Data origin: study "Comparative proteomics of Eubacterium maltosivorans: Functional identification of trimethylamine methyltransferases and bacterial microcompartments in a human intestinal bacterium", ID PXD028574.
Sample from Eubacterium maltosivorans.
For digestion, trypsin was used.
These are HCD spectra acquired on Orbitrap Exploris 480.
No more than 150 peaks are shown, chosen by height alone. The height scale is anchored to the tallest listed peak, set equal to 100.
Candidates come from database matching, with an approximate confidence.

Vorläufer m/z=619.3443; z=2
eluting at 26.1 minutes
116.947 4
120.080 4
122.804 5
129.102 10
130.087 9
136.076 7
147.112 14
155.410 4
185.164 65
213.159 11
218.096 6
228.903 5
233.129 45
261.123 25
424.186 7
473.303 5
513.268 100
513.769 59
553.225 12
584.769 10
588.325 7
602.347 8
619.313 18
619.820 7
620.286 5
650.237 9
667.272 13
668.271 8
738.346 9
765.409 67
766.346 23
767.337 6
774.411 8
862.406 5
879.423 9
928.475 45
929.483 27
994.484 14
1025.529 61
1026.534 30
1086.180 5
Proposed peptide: VIPYYENVIK
ID confidence: secure
Mods: none
Molecular formula: C60H92N12O16
Monoisotopic mass: 1236.6754 Da
Taxon: Eubacterium maltosivorans
Fragment matches: 147.112 is y1, 473.303 is y4, 602.347 is y5, 765.409 is y6, 928.475 is y7, 1025.529 is y8, 513.268 is y8(2+), 213.159 is b2, 879.423 is b7, 129.102 is y1-18, 130.087 is y1-17, 185.164 is a2, 233.129 is int. PY-28, 261.123 is int. PY, 424.186 is int. PYY, 553.225 is int. PYYE, 667.272 is int. PYYEN, 136.076 is imm. Y, 513.769 is y8(2+) isotope, 668.271 is int. PYYEN isotope, 929.483 is y7 isotope, 1026.534 is y8 isotope